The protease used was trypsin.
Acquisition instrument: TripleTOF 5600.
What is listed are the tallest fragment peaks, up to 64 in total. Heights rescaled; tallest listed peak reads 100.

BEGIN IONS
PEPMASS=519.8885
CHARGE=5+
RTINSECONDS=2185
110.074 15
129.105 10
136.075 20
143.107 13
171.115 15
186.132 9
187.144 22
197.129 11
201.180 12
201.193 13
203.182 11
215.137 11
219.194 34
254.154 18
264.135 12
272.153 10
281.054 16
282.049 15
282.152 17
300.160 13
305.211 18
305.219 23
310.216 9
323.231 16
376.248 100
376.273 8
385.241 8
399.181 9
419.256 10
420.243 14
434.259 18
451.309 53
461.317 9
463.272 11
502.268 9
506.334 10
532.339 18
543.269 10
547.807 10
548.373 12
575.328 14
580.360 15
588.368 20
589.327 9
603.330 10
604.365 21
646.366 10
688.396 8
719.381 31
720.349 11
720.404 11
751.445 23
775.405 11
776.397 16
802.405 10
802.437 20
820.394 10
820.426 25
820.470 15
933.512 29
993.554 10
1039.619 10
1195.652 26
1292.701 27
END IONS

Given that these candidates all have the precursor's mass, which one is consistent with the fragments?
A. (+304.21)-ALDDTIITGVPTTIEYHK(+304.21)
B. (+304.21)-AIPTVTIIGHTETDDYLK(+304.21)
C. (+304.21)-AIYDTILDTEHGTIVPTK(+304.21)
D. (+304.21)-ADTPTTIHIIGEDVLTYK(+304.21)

(+304.21)-ALDDTIITGVPTTIEYHK(+304.21), candidate A. Tally of matched b and y ions: 12 for A, 2 for B, 2 for C and 2 for D.

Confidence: confident
Explained peaks:
451.309,y1 +K(+304.21)
588.368,y2 +H
751.445,y3 +Y
993.554,y5 +IE
547.807,y6²⁺ +T
1195.652,y7 +T
1292.701,y8 +P
376.248,b1 +(+304.21)-A
604.365,b3 +LD
719.381,b4 +D
820.426,b5 +T
933.512,b6 +I
589.327,y7-H2O²⁺
802.405,b5-H2O
385.241,IITG internal
136.075,immonium Y
305.211,whole tag